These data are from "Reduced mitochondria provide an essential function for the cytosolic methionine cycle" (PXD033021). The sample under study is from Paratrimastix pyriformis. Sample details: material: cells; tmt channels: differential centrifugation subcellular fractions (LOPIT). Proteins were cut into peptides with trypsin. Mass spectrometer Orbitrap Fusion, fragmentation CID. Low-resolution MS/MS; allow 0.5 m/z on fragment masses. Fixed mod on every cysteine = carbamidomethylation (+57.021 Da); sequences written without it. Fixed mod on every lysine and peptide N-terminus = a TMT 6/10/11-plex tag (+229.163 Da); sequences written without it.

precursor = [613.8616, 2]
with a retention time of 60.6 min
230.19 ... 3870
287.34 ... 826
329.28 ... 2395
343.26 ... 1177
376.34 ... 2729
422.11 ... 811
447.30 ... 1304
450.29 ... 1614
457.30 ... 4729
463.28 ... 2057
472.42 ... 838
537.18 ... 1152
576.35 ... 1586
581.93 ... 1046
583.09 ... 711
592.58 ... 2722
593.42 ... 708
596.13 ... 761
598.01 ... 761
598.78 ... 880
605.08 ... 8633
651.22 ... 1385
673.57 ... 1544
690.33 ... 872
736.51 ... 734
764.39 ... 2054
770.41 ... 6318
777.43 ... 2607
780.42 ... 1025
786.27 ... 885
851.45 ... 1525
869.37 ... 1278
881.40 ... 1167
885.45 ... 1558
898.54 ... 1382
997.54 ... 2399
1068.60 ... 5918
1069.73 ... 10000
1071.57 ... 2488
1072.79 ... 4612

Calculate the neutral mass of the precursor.
Evaluating 2 × (m/z − 1.00728) gives 1225.709 Da.

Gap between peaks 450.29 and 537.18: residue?
The spacing of 86.89 matches serine (S), whose residue mass is 87.03.

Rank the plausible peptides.
- GYSNLSK: 0.99

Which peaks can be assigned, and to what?
605.08 = parent-H2O++, 376.34 = y1, 777.43 = y5, 463.28 = y2, 764.39 = b5, 450.29 = b2, 576.35 = y3, 851.45 = b6, 651.22 = b4, 537.18 = b3, 690.33 = y4, 422.11 = a2, 736.51 = a5

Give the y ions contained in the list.
y1, y2, y3, y4 and y5.